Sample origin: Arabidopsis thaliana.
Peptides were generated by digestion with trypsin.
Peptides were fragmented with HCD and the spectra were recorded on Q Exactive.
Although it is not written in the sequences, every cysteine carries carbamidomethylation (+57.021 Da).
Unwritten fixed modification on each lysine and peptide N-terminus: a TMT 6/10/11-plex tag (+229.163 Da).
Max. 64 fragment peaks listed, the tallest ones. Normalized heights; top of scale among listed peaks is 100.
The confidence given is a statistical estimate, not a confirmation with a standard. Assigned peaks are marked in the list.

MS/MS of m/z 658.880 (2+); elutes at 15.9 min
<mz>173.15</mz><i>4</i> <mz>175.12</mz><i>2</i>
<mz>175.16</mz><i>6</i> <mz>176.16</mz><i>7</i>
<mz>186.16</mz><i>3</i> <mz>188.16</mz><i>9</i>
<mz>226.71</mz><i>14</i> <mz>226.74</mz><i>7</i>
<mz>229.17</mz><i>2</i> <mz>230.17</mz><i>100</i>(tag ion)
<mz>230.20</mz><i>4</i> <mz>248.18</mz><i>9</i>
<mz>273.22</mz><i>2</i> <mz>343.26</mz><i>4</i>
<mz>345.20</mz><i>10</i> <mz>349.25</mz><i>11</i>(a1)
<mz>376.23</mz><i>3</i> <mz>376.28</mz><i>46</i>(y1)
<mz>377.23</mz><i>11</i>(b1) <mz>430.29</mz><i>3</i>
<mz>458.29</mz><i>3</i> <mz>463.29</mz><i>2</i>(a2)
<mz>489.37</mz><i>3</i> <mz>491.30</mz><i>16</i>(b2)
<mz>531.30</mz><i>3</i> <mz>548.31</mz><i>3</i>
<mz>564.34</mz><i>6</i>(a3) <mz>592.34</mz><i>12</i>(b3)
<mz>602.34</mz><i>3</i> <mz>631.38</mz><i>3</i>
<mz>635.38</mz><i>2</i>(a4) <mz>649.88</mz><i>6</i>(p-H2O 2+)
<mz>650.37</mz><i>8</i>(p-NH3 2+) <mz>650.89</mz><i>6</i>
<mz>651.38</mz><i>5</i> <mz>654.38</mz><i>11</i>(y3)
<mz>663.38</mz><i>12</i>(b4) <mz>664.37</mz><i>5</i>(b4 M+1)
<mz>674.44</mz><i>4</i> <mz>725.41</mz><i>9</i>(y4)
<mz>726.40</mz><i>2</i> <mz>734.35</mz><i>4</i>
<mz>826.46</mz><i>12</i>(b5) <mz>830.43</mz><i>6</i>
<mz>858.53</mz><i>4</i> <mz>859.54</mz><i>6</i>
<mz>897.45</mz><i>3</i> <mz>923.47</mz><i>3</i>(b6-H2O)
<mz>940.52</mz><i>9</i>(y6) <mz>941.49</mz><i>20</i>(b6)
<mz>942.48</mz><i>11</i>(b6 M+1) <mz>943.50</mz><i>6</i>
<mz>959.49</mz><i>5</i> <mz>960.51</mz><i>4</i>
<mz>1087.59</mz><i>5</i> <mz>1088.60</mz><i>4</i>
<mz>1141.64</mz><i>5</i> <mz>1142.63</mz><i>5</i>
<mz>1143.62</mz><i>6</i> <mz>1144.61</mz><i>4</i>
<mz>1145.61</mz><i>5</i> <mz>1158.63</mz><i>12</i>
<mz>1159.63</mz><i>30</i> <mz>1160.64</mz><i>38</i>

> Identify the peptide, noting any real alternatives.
{"FNTAYDK": "confident, 99%"}

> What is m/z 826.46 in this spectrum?
Ion b5 is the peak at m/z 826.46: the first 5 residues (FNTAY), charge 1+.